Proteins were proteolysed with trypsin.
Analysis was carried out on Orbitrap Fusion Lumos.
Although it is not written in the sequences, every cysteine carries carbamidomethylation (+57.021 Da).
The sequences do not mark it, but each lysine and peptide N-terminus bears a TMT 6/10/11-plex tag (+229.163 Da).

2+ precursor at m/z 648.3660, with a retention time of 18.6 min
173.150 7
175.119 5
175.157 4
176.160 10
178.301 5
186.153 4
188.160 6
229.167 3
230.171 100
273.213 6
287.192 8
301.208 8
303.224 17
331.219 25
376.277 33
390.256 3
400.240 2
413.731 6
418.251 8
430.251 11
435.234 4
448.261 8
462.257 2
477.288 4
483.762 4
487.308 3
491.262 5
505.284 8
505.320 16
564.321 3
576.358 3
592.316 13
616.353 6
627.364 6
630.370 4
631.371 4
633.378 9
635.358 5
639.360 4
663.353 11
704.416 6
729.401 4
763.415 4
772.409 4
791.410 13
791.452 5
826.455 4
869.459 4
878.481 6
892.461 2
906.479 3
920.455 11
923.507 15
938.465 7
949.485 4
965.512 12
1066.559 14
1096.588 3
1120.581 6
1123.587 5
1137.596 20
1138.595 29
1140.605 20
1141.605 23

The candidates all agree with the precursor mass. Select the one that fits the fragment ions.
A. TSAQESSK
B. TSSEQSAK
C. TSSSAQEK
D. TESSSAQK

(C)
Matched b and y ions stand at 6 for A, 8 for B, 14 for C and 4 for D.

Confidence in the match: 0.99
Labelled peaks: 230.17 = tag ion | 303.22 = a1 | 331.22 = b1 | 376.28 = y1 | 390.26 = a2 | 400.24 = b2-H2O | 418.25 = b2 | 477.29 = a3 | 487.31 = y2-H2O | 505.28 = b3 | 505.32 = y2 | 564.32 = a4 | 592.32 = b4 | 616.35 = y3-NH3 | 633.38 = y3 | 635.36 = a5 | 639.36 = p-H2O++ | 663.35 = b5 | 704.42 = y4 | 763.42 = a6 | 791.41 = b6 | 791.45 = y5 | 878.48 = y6 | 892.46 = a7 | 920.46 = b7 | 965.51 = y7